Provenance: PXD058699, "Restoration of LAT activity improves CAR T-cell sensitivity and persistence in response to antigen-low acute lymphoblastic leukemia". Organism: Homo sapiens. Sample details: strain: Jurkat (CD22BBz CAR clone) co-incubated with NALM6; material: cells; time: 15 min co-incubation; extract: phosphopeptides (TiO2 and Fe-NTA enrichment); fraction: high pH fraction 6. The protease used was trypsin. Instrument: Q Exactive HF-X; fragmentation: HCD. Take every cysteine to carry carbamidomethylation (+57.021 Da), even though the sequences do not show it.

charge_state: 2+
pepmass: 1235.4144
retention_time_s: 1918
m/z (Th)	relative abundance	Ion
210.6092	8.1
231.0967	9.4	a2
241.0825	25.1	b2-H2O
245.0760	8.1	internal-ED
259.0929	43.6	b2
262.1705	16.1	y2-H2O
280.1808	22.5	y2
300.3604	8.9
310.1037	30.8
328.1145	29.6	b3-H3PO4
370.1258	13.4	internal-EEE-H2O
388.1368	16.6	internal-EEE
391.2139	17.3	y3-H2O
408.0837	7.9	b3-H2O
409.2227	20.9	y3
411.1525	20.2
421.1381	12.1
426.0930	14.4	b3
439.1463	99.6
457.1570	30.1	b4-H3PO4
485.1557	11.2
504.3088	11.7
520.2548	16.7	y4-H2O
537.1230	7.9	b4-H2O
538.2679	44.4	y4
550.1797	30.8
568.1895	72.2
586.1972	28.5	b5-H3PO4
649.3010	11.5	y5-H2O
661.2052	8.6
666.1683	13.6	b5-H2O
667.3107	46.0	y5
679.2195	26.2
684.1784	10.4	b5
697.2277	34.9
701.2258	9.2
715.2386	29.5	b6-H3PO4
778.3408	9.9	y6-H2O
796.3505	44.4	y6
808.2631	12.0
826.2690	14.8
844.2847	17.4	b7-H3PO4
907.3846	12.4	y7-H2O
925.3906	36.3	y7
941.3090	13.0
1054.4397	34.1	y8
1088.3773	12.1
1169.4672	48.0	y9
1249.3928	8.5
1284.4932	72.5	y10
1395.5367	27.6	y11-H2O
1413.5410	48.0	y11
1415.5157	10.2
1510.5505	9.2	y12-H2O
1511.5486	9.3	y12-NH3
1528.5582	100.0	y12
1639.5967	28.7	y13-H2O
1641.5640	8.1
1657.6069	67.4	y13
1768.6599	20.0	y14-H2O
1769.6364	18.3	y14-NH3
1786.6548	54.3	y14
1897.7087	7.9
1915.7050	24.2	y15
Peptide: EES[Phospho]EEEEDEDDEEEEEEEK[Label:2H(4)] [0.99]
Formula: C91H129[2H]4N20O58P | Intensity explained: 71% | Backbone bonds with an ion: 16 of 18 | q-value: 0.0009 | Taxon: Homo sapiens